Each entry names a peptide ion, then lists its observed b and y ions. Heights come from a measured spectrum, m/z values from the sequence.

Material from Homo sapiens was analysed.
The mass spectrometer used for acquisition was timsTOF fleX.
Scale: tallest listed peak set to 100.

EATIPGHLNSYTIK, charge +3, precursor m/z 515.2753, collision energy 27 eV
260.197,31 "y2" / 302.135,33 "b3" / 361.245,28 "y3" / 488.267,38 "y8^2" / 516.777,42 "y9^2"
565.304,100 "y10^2" / 611.340,5 "y5" / 621.846,40 "y11^2" / 672.370,15 "y12^2" / 707.888,33 "y13^2"
725.383,13 "y6" / 838.467,30 "y7" / 975.526,12 "y8" / 1032.547,51 "y9" / 1129.600,21 "y10"

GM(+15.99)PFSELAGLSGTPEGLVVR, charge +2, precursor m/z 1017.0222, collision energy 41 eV
373.256,75 "y3" / 536.217,72 "b5" / 543.361,26 "y5" / 665.260,42 "b6" / 769.457,39 "y7"
778.344,99 "b7" / 927.526,36 "y9" / 1014.558,14 "y10" / 1019.487,58 "b10" / 1184.663,38 "y12"
1255.700,100 "y13" / 1264.588,16 "b13" / 1368.785,14 "y14"

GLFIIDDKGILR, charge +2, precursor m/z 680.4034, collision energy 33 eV
288.203,14 "y2" / 318.181,11 "b3" / 431.265,36 "b4" / 458.309,36 "y4" / 544.349,11 "b5"
586.404,25 "y5" / 659.376,6 "b6" / 701.430,20 "y6" / 774.403,23 "b7" / 816.457,100 "y7"
902.498,18 "b8" / 929.541,89 "y8" / 1042.625,27 "y9" / 1072.604,8 "b10" / 1185.688,19 "b11"
1189.694,4 "y10"

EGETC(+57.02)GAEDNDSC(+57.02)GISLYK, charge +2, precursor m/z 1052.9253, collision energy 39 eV
423.260,100 "y3" / 510.292,64 "y4" / 680.398,55 "y6" / 705.251,47 "b7" / 927.460,43 "y8"
949.320,55 "b9" / 1042.487,54 "y9" / 1178.390,45 "b11" / 1271.557,21 "y11"

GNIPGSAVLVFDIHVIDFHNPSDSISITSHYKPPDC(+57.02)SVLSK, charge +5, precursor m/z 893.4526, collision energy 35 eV
285.156,72 "b3" / 347.229,19 "y3" / 597.299,53 "b7" / 696.367,39 "b8" / 809.452,24 "b9"
866.440,100 "y15^2" / 874.473,49 "b17^2" / 908.520,39 "b10" / 1002.492,25 "y9" / 1055.588,21 "b11"
1067.528,49 "y19^2" / 1111.044,52 "y20^2" / 1130.587,26 "y10" / 1159.570,63 "y21^2" / 1358.655,60 "y24^2"

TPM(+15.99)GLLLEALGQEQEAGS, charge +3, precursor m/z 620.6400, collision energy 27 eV
516.249,100 "b5" / 620.252,81 "y6" / 629.333,57 "b6" / 742.417,25 "b7" / 748.311,46 "y7"
805.332,35 "y8" / 871.459,73 "b8" / 942.496,37 "b9" / 1055.581,44 "b10" / 1369.703,26 "b13"

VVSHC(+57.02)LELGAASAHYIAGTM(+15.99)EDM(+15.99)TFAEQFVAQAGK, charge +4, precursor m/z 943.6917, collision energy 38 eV
474.267,100 "y5" / 573.336,10 "y6" / 720.404,69 "y7" / 848.462,40 "y8" / 854.927,55 "b16^2"
890.446,50 "b17^2" / 969.481,94 "b19^2" / 1048.542,39 "y10" / 1165.033,9 "b22^2" / 1296.658,40 "y12"

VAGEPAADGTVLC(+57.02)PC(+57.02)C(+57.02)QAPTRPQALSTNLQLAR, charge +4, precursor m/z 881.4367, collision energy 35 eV
357.177,35 "b4" / 525.267,23 "b6" / 596.304,47 "b7" / 711.331,27 "b8" / 734.423,32 "y13^2"
768.352,38 "b9" / 784.947,37 "y14^2" / 833.473,100 "y15^2" / 868.992,55 "y16^2" / 869.400,35 "b10"
902.505,18 "y8" / 933.021,55 "y17^2" / 968.468,23 "b11" / 1013.037,55 "y18^2" / 1081.552,40 "b12"
1106.501,29 "b21^2" / 1141.578,30 "y20^2" / 1221.594,53 "y21^2" / 1241.583,16 "b13" / 1311.738,13 "y12"
1405.157,49 "b27^2"

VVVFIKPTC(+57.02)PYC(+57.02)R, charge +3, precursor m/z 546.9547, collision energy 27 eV
335.150,23 "y2" / 445.281,7 "b4" / 477.202,12 "y7^2" / 498.213,9 "y3" / 541.250,20 "y8^2"
558.365,16 "b5" / 595.266,22 "y4" / 597.792,11 "y9^2" / 671.326,58 "y10^2" / 720.860,100 "y11^2"
755.296,13 "y5" / 770.394,15 "y12^2" / 856.344,21 "y6" / 953.397,46 "y7" / 1081.492,24 "y8"
1194.576,9 "y9"

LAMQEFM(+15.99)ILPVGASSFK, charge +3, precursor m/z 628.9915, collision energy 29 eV
396.716,77 "y8^2" / 468.245,37 "y4" / 539.282,24 "y5" / 573.270,35 "b5" / 596.304,27 "y6"
695.372,42 "y7" / 720.339,51 "b6" / 721.373,58 "y13^2" / 785.403,20 "y14^2" / 792.425,100 "y8"
867.374,39 "b7" / 905.509,10 "y9" / 980.458,47 "b8" / 1018.593,42 "y10" / 1093.542,9 "b9"
1165.629,28 "y11"

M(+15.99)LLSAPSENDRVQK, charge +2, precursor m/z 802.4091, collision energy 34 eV
374.211,96 "b3" / 645.368,80 "y5" / 959.450,80 "b9" / 1230.578,100 "b11" / 1230.607,43 "y11"

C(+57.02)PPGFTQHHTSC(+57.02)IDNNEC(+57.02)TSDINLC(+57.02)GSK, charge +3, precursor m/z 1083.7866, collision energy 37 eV
564.281,66 "y5" / 819.843,100 "b14^2" / 876.865,98 "b15^2" / 1062.457,91 "b9" / 1254.545,73 "y11"
1400.081,81 "b24^2" / 1496.635,31 "y26^2" / 1497.631,39 "y13"